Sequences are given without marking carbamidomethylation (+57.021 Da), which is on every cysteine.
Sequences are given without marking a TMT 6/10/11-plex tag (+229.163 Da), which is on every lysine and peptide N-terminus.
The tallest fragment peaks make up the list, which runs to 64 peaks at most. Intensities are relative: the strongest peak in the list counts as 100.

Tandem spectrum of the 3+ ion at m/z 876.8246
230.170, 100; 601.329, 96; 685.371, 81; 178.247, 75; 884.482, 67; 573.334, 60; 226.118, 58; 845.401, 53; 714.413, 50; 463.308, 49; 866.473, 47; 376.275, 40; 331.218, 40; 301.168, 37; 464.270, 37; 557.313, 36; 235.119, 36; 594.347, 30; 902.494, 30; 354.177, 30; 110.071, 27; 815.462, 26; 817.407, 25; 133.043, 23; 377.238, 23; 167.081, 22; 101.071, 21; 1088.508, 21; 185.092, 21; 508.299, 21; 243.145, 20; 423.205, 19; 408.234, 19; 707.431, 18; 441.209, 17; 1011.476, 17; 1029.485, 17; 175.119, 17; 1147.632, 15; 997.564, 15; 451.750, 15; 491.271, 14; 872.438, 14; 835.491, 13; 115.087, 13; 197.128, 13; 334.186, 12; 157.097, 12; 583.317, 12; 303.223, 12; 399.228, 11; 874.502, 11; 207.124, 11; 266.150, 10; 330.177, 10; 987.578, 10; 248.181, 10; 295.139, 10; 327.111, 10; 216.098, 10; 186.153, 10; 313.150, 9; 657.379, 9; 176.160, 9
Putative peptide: FSHLTSLPQQLPSQQLMSK (high)
PTMs: only the fixed ones; Matched intensity: 59%; Cleavages seen: 12 of 18; Order taken from the database: L7-L11, P12-Q14
Assignments:
101.071	Imm-Q
110.071	Imm-H
157.097	internal PS-28
167.081	internal PS-18
185.092	internal PS
216.098	internal SQ
226.118	internal PQ
230.170	intact tag
295.139	internal PSQ-18
301.168	b(3)^2
313.150	internal PSQ
354.177	internal PQQ
376.275	y(1)
377.238	b(1)
399.228	b(5)-18^2
408.234	b(5)^2
441.209	internal PSQQ
451.750	b(6)^2
463.308	y(2)
464.270	b(2)
573.334	a(3)
583.317	b(3)-18
594.347	y(3)
601.329	b(3)
707.431	y(4)
714.413	b(4)
815.462	b(5)
835.491	y(5)
874.502	a(6)
884.482	b(6)-18
902.494	b(6)
997.564	b(7)-18
1147.632	y(8)

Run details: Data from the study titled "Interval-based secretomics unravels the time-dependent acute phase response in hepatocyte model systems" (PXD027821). The specimen is from Homo sapiens. Experimental condition: material: secretome (cell culture supernatant). Proteolytic enzyme: trypsin. Instrument of acquisition: Q Exactive.